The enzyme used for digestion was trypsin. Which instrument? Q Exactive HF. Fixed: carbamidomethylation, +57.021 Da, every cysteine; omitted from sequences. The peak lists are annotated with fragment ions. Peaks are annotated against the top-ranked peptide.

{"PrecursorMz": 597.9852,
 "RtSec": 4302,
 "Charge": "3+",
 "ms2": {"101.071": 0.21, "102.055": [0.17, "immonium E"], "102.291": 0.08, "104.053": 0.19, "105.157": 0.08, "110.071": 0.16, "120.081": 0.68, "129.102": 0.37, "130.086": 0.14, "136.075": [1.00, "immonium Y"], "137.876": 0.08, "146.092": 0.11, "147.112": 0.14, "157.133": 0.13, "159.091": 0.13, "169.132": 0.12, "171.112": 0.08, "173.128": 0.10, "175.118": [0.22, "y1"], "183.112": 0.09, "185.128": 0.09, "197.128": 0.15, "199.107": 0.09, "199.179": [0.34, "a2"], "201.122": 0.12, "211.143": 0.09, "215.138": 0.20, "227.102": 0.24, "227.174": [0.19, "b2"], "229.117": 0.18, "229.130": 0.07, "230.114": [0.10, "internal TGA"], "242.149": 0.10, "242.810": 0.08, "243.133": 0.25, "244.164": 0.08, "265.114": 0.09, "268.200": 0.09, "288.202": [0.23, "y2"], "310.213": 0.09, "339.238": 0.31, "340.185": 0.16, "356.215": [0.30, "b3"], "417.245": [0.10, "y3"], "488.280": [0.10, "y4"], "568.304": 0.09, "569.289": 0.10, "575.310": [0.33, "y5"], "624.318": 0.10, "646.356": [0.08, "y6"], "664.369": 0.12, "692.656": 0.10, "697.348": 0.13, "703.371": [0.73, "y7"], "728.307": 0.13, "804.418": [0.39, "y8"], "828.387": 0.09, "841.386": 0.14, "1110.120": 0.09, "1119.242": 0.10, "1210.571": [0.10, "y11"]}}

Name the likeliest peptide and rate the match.
ILELLENYTGASAEIR
Match probability: 99%
Also possible: -

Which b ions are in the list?
b2 and b3.

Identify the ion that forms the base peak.
m/z 136.075, ion immonium Y, the immonium ion of tyrosine.

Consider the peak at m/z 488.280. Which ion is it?
Identity of m/z 488.280: y4 - the last 4 residues (AEIR), charge 1+.

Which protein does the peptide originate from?
Protein FAM49B-like (LOC116296881, A0A6P8I001, Actinia tenebrosa), residues 50 to 65.